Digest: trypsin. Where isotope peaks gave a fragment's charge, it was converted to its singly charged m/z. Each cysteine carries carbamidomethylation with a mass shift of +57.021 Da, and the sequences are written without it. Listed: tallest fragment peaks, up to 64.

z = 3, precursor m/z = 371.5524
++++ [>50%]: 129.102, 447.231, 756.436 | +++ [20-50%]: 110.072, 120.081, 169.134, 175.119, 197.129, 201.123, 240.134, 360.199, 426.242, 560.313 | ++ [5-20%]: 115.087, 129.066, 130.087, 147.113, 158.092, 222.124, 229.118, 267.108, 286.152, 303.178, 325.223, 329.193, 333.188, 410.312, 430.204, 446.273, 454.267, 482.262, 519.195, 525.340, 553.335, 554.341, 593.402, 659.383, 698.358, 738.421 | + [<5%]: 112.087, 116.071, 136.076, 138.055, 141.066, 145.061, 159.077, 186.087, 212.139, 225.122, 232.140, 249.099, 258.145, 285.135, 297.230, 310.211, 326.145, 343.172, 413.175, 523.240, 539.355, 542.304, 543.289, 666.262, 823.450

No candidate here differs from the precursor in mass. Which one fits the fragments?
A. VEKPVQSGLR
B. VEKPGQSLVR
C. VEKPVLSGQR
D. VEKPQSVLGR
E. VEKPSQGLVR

Pick C, VEKPVLSGQR. Matched b and y ion counts: 7 for A, 5 for B, 10 for C, 6 for D and 5 for E.

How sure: very high
Assignments: imm R-NH3 at 112.087; internal SG at 145.061; y1-NH3 at 158.092; internal PV-CO at 169.134; y1 at 175.119; internal GQ at 186.087; internal PV at 197.129; a2 at 201.123; b2 at 229.118; internal EK-H2O at 240.134; internal EK at 258.145; y2-NH3 at 286.152; y2 at 303.178; internal PVL at 310.211; internal KPV at 325.223; y3-NH3 at 343.172; y3 at 360.199; y4-NH3 at 430.204; y4 at 447.231; b4 at 454.267; a5 at 525.340; y5-H2O at 542.304; y5-NH3 at 543.289; b5 at 553.335; y5 at 560.313; y6 at 659.383; y7-H2O at 738.421; y7 at 756.436